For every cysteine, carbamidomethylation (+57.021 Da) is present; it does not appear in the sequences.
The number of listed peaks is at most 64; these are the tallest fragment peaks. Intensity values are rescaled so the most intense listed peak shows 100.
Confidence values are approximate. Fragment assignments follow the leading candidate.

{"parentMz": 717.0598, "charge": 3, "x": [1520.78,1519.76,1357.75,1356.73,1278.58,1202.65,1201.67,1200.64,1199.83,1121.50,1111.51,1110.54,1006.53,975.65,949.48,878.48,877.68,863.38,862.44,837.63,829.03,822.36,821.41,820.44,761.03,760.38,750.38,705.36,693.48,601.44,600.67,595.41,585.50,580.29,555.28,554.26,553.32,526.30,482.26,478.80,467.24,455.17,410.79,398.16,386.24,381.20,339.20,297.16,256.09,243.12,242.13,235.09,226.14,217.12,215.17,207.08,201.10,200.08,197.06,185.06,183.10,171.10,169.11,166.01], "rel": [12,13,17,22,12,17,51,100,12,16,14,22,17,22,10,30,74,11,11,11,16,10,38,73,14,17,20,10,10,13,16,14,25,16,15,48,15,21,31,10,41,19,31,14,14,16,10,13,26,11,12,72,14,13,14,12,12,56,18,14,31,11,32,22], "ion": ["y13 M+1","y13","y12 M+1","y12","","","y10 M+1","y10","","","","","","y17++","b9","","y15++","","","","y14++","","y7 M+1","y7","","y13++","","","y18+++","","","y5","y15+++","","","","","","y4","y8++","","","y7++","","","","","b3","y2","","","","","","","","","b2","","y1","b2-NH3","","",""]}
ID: AQPVPHYGVPFK[Label:13C(6)15N(2)]PQIPEAR[Label:13C(6)15N(4)] (99%)
PTMs: a heavy SILAC label on K12 and a heavy SILAC label on R19; Elemental formula: C88[13C]12H151N21[15N]6O25; Calculated mass: 2148.1599 Da; Backbone bonds with an ion: 14 of 18; Protein match: Targeting protein for Xklp2 (TPX2, Q9ULW0); Location: 513-531; Protein's organism: Homo sapiens; Order taken from the database: G8-V9, P10-F11, P13-Q14, P16-E17

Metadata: Origin (species): Homo sapiens. Tandem mass spectra were obtained on Orbitrap Fusion. MS2 resolution: low (0.5 m/z tolerance).